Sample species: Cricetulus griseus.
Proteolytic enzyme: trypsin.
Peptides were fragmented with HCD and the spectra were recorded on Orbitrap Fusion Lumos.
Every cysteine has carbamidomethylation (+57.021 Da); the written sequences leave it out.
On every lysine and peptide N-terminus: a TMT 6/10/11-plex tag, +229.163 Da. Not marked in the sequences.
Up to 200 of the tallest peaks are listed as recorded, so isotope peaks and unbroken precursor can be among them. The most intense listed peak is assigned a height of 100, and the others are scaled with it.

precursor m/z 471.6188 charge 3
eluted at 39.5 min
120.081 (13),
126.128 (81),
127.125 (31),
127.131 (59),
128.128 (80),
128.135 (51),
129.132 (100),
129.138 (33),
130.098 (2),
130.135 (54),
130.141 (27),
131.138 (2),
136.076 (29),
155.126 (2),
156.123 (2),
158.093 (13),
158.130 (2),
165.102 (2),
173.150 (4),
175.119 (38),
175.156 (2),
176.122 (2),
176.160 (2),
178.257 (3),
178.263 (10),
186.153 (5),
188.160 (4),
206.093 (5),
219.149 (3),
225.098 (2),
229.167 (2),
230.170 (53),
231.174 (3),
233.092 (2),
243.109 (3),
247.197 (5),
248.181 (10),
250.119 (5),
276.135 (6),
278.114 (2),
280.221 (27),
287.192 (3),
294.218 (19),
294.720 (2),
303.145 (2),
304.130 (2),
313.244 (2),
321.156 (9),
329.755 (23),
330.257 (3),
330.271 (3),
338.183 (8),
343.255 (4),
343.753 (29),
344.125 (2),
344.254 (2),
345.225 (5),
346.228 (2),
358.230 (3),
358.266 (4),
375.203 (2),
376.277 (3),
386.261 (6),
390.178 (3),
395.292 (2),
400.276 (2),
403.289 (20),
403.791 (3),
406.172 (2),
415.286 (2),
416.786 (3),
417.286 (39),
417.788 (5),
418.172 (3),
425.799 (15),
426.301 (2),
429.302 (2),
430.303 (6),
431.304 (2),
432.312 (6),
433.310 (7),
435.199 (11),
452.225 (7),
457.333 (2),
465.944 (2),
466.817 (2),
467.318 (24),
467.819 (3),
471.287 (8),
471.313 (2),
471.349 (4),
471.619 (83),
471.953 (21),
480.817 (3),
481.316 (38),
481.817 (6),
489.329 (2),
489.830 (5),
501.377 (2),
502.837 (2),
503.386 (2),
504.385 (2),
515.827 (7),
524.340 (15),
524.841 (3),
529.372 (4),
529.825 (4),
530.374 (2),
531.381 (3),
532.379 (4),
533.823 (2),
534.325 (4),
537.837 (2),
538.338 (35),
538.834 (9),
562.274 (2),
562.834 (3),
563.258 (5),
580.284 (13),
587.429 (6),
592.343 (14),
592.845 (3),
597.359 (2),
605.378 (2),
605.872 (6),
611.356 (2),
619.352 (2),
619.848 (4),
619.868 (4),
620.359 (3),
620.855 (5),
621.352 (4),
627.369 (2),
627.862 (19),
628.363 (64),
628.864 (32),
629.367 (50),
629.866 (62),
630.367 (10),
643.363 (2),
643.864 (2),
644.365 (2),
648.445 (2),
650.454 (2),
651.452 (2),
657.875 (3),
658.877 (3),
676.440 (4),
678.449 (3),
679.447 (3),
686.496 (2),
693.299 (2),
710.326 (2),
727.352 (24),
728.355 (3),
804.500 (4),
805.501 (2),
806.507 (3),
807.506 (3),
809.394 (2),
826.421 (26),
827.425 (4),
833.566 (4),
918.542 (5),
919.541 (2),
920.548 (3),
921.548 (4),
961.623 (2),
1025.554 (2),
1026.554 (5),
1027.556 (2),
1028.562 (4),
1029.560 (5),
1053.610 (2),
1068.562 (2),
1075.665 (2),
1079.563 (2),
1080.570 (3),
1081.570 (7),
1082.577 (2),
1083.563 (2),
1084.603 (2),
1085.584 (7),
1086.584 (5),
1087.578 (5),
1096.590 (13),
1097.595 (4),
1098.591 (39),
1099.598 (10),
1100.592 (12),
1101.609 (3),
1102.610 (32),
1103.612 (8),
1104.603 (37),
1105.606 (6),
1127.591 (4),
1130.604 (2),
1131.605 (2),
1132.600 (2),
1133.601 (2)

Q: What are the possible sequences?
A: KVFQNYR
Match probability: 0.99

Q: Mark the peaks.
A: y1 (175.119); y2 (338.183); y3 (452.225); y4 (580.284); y5 (727.352); y6 (826.421); b1 (587.429); b1(2+) (294.218); b2 (686.496); b2(2+) (343.753); b3 (833.566); b3(2+) (417.286); b4 (961.623); b4(2+) (481.316); b5 (1075.665); b5(2+) (538.338); b6(2+) (619.868); y1-17 (158.093); y2-17 (321.156); y3-17 (435.199); y4-18 (562.274); y4-17 (563.258); y5-17 (710.326); y6-17 (809.394); b5-17(2+) (529.825); b6-17(2+) (611.356); parent-17(3+) (465.944); parent(3+) (471.619); internal VFQ (375.203); internal FQN (390.178); internal QNY (406.172); immonium F (120.081); immonium Y (136.076); intact tag (230.170); reporter ion (126.128); reporter ion (127.125); reporter ion (127.131); reporter ion (128.128); reporter ion (128.135); reporter ion (129.132); reporter ion (129.138); reporter ion (130.135); reporter ion (130.141); reporter ion (131.138); y1 13C (176.122); intact tag 13C (231.174); b1(2+) 13C (294.720); b2(2+) 13C (344.254); b3(2+) 13C (417.788); parent(3+) 13C (471.953); b4(2+) 13C (481.817); b5(2+) 13C (538.834); y5 13C (728.355); y6 13C (827.425)

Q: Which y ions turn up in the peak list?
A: y1, y2, y3, y4, y5 and y6.

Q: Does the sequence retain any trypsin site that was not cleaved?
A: Yes, 1; the enzyme did not cut after K1.

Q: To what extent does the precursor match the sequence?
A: The m/z calculates to 471.6187, so the error is +0.3 ppm.

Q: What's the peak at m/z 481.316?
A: For m/z 481.316, the assignment is b4(2+): the first 4 residues (KVFQ), charge 2+.